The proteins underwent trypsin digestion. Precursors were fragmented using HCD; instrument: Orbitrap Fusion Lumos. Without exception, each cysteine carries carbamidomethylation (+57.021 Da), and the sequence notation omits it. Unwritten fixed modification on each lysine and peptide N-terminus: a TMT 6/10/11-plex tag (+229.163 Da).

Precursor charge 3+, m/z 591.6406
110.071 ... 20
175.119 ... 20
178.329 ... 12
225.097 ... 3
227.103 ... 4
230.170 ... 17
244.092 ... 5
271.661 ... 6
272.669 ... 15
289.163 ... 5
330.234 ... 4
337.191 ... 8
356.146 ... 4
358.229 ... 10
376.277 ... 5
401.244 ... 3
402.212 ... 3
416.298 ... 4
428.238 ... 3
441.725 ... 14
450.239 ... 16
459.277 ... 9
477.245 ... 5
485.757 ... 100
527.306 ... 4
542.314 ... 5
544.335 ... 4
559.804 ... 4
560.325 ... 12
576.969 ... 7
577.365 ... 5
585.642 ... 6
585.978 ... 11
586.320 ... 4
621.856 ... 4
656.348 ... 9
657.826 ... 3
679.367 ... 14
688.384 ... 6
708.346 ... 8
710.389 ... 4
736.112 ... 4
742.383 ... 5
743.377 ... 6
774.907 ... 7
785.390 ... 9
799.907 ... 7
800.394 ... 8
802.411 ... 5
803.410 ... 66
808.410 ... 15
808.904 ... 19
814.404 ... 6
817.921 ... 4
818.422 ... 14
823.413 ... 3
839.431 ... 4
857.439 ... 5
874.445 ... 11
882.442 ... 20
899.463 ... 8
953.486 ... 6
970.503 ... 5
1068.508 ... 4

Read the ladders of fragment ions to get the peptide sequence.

Charge 3+ and m/z 591.6406 put the neutral mass of the precursor at 1771.900 Da.

Reading the y ions from the C-terminus, with water plus a proton (19.018) as the start:
y1 175.119: +156.101 = R
y2 289.163: +114.044 = N
y4 544.335: +255.172 = a gap that fits R + V (order open)
y6 802.411: +258.076 = perhaps E + E
y7 899.463: +97.052 = P
y8 970.503: +71.040 = A
Gap between the last y ion and the whole peptide (MH+): 802.40 = residues left unassigned

b series from the N-terminal end, starting value H+ (1.007):
b1 358.229: +357.222 = Q with the terminal +229.16
b2 459.277: +101.048 = T
b3 560.325: +101.048 = T
b4 688.384: +128.059 = Q
b5 803.410: +115.026 = D
b6 874.445: +71.035 = A

These singly charged ions give only part of the sequence: QTTQDAP[258.076][255.172]NR.

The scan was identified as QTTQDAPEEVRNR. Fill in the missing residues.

258.076 = EE (calculated 258.085)
255.172 = VR (calculated 255.170)
Calculated mass 1771.902 Da; observed 1771.900 Da.

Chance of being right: 99%
Fragment annotation:
175.119: y1
227.103: internal PE
230.170: whole tag
244.092: internal QD
272.669: y4^2+
289.163: y2
330.234: a1
337.191: y5^2+
356.146: internal PEE
358.229: b1
428.238: y3-NH3
441.725: y7-NH3^2+
450.239: y7^2+
459.277: b2
477.245: y8-NH3^2+
485.757: y8^2+
527.306: y4-NH3
542.314: b3-H2O
544.335: y4
560.325: b3
585.642: prec-H2O^3+
585.978: prec-H2O^3+ isotope
656.348: y5-NH3
657.826: y11^2+
688.384: b4
708.346: y12^2+
785.390: b5-H2O
799.907: b12^2+
802.411: y6
803.410: b5
874.445: b6
882.442: y7-NH3
899.463: y7
953.486: b7-H2O
970.503: y8
1068.508: y9-NH3